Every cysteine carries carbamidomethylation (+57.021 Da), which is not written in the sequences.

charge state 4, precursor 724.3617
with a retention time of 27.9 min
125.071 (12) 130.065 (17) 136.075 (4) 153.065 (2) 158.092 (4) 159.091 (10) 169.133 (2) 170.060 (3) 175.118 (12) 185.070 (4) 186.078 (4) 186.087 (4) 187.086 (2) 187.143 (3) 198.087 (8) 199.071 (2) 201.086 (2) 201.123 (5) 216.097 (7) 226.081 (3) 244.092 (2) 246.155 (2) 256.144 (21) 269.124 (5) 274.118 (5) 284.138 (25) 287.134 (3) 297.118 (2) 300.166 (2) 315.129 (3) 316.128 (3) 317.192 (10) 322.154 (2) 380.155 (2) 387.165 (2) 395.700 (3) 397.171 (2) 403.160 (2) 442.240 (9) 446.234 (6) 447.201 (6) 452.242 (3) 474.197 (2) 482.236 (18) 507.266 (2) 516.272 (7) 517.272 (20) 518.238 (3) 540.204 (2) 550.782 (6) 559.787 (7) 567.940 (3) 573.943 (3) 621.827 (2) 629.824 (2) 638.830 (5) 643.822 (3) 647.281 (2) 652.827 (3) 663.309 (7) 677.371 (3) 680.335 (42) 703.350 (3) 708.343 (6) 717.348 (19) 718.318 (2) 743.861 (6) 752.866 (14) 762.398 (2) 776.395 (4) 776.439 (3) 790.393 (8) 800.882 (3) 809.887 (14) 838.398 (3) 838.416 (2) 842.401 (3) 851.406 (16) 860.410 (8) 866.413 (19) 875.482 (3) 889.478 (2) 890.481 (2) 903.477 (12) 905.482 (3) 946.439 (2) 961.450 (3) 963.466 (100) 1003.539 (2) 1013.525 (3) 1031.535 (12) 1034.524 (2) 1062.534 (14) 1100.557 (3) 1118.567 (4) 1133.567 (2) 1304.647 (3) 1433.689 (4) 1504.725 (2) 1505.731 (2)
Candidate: EVGRPNHLQSWEANTIVPWYAEAAR (70%); or EVGRPNHIQSWEANTIVPWYAEAAR (30%)
Measured neutral mass: 2893.418 Da
Fragment ions (top candidate): immonium Y at 136.075, y1-NH3 at 158.092, immonium W at 159.091, y1 at 175.118, internal-AN at 186.087, internal-QS-H2O at 198.087, internal-EA at 201.086, a2 at 201.123, internal-QS at 216.097, y2 at 246.155, internal-PW-CO at 256.144, internal-ANT-H2O at 269.124, internal-SW at 274.118, internal-PW at 284.138, internal-ANT at 287.134, internal-EAN-H2O at 297.118, y3-NH3 at 300.166, internal-EAN at 315.129, internal-WE at 316.128, y3 at 317.192, internal-WEA at 387.165, b7^2 at 395.700, internal-SWE at 403.160, b4 at 442.240, y4 at 446.234, internal-PWY at 447.201, b8^2 at 452.242, internal-SWEA at 474.197, y8^2 at 482.236, b9-H2O^2 at 507.266, b9^2 at 516.272, y5 at 517.272, internal-PWYA at 518.238, b10-H2O^2 at 550.782, b10^2 at 559.787, b15^3 at 573.943, y11^2 at 638.830, b11-H2O^2 at 643.822, internal-PWYAE at 647.281, b11^2 at 652.827, y6-NH3 at 663.309, y6 at 680.335, b12-H2O^2 at 708.343, b12^2 at 717.348, internal-PWYAEA at 718.318, b13-H2O^2 at 743.861, b13^2 at 752.866, a7 at 762.398, b7 at 790.393, b14-H2O^2 at 800.882, b14^2 at 809.887, b15-H2O^2 at 851.406, b15^2 at 860.410, y7 at 866.413, a8 at 875.482, b8 at 903.477, y8-NH3 at 946.439, y8 at 963.466, a9 at 1003.539, b9-H2O at 1013.525, b9 at 1031.535, y9 at 1062.534, b10-H2O at 1100.557, b10 at 1118.567, b11 at 1304.647, b12 at 1433.689, b13 at 1504.725, b13 M+1 at 1505.731

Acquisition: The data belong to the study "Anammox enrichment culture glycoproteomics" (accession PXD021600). Species in the dataset: Candidatus Kuenenia stuttgartensis and Candidatus Brocadia sapporoensis. Proteins were cut into peptides with trypsin. Acquired on Q Exactive with HCD.